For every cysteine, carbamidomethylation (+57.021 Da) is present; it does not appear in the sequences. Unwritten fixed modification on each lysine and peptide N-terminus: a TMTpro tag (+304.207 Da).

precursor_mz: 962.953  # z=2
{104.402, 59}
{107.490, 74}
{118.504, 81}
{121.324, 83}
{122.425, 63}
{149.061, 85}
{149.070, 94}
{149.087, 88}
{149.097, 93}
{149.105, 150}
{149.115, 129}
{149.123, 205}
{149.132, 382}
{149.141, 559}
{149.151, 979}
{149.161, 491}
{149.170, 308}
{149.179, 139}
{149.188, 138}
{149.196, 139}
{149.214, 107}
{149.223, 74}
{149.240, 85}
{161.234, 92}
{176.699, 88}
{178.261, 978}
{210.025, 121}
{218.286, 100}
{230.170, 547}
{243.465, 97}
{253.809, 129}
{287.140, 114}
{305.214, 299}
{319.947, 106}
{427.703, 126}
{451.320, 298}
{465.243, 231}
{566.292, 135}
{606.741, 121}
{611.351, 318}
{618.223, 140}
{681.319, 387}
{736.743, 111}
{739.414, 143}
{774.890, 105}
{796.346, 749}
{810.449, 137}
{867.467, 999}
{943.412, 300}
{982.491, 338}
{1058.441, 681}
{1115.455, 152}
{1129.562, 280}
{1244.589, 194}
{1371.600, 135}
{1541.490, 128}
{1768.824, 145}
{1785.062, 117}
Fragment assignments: 451.320 (y1 +K), 611.351 (y2 +C), 739.414 (y3 +Q), 810.449 (y4 +A), 867.467 (y5 +G), 982.491 (y6 +N[+0.9840]), 1129.562 (y7 +F), 1244.589 (y8 +D), 465.243 (b1 +C), 566.292 (b2 +T), 681.319 (b3 +D), 796.346 (b4 +D), 943.412 (b5 +F), 1058.441 (b6 +N[+0.9840]), 1115.455 (b7 +G), 305.214 (tag ion)
Candidate: CTDDFN[+0.9840]GAQCK, probability 0.99
Elemental formula: C67[13C]14H127N17[15N]4O28S2
Calculated mass: 1923.8952 Da
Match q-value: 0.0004
Source protein: 26S proteasome regulatory subunit 6A (Psmc3, O88685)
Position in protein: 390-400
Precursor neutral mass: 1923.891 Da
Residues whose order the peaks leave open: none

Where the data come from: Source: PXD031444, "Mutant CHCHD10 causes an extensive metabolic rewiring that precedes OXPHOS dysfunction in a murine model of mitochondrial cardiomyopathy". Sample from Mus musculus. Sample conditions: material: heart. The proteins had been digested by trypsin. Spectra from Orbitrap Fusion Lumos, fragmentation method HCD.